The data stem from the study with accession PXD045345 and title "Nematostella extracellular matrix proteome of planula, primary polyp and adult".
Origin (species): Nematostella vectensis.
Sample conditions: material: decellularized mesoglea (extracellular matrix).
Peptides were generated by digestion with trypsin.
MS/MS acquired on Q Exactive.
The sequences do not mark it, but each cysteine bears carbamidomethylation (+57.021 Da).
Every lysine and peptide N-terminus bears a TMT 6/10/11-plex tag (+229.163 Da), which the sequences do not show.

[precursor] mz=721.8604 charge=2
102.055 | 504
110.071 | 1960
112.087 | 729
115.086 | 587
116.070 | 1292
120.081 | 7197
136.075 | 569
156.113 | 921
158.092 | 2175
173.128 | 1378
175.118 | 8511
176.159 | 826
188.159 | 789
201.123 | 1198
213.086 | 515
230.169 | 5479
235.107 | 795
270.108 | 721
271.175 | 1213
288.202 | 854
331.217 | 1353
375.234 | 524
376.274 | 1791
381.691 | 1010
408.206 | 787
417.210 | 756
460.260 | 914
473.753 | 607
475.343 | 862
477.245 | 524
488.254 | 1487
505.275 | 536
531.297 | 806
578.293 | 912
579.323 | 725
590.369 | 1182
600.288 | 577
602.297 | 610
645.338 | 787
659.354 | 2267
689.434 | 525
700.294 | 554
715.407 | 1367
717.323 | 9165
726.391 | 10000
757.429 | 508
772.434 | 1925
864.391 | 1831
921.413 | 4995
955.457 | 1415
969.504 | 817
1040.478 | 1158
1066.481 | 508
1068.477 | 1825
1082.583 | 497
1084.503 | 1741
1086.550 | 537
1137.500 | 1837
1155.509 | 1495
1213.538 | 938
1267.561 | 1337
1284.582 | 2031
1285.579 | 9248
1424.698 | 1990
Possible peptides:
  EENDFGFSLR (confident)
Elemental formula: C61[13C]4H96N15[15N]O21; Calculated mass: 1441.7040 Da; Mass error: +1.5 ppm; Matched intensity: 62%; Bond coverage: 9 of 9; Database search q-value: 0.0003; Taxon: Nematostella vectensis; Observed mass: 1441.706 Da; Stretches of unproven order: none
Fragment assignments:
- 726.39: y6
- 717.32: b4
- 175.12: y1
- 120.08: imm F
- 230.17: tag ion
- 921.41: b6
- 158.09: y1-17
- 1137.50: b8-18
- 864.39: b5
- 1068.48: b7
- 1084.50: y9
- 1155.51: b8
- 488.25: b2
- 955.46: y8
- 173.13: int SL-28
- 331.22: a1
- 271.18: y2-17
- 201.12: int SL
- 460.26: a2
- 288.20: y2
- 235.11: int FS
- 112.09: imm R-17
- 579.32: y5
- 602.30: b3
- 700.29: b4-17
- 505.28: y4-17
- 375.23: y3
- 102.06: imm E